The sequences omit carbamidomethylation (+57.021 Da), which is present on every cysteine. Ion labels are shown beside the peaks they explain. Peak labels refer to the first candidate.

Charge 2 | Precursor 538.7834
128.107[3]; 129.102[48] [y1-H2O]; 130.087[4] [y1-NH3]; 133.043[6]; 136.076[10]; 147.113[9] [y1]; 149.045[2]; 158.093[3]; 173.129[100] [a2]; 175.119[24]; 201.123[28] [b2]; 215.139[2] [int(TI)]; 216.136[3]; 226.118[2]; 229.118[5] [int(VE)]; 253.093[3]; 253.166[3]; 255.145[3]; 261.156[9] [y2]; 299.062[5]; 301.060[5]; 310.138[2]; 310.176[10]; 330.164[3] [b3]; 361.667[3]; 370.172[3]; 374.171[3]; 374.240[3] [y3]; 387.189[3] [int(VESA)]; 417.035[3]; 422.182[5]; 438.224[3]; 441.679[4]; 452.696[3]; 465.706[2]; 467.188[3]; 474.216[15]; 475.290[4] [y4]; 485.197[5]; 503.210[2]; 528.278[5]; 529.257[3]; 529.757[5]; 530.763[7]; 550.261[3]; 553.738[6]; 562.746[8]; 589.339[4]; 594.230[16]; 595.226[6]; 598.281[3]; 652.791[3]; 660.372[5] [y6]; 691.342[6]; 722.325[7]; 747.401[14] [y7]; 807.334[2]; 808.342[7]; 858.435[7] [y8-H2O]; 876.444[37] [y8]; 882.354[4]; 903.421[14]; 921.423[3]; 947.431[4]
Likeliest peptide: TVESANTINK, probability 0.99
PTMs: none
Elemental formula: C44H77N13O18
Monoisotopic mass: 1075.5510 Da
Share of listed intensity explained: 53%
Backbone bonds with an ion: 7 of 9
Protein: Thyroxine-binding globulin (LOC127375470, A0A8P4KNY5)
Residues: 172-181

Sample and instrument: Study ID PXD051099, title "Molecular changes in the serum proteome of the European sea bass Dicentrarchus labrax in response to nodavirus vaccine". The specimen is from Dicentrarchus labrax. Sample details: material: blood serum. Enzyme: trypsin. Instrument of acquisition: Orbitrap Exploris 480.